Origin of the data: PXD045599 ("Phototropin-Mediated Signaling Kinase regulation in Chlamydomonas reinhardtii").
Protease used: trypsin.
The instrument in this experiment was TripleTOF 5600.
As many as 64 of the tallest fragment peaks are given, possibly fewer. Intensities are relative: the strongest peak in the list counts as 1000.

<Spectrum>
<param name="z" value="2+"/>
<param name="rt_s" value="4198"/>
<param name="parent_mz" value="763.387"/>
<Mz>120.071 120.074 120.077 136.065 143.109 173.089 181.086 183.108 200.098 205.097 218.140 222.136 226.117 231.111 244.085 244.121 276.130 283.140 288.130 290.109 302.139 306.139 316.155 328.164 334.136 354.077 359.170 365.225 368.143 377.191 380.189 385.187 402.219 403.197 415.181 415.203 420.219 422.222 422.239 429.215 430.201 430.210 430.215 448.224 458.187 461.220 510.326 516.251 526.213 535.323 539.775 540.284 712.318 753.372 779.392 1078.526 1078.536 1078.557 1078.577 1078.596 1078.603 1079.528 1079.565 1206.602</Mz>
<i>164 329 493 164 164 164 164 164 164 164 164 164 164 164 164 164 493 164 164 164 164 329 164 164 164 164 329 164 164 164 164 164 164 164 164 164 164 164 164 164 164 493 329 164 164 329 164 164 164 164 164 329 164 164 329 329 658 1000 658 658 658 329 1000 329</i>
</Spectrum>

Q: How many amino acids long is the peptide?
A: 15 amino acid residues.

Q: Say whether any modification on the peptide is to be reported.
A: Negative.

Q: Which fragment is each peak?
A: {"b2": 173.09, "b4-H2O": 359.17, "y3": 365.23, "y4": 422.24, "b5-H2O": 430.21, "b5": 448.22, "y5": 535.32, "y10 2+": 539.78, "y7": 779.39, "y10": 1078.54, "y12": 1206.60}

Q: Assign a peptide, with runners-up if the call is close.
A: ATFGAPTTDELGFAK
Reliability: very high

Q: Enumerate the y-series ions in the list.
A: y3, y4, y5, y7, y10 and y12.

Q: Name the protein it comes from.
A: CCT-theta (CHLRE_03g168450v5, A8IF08), residues 335 to 349.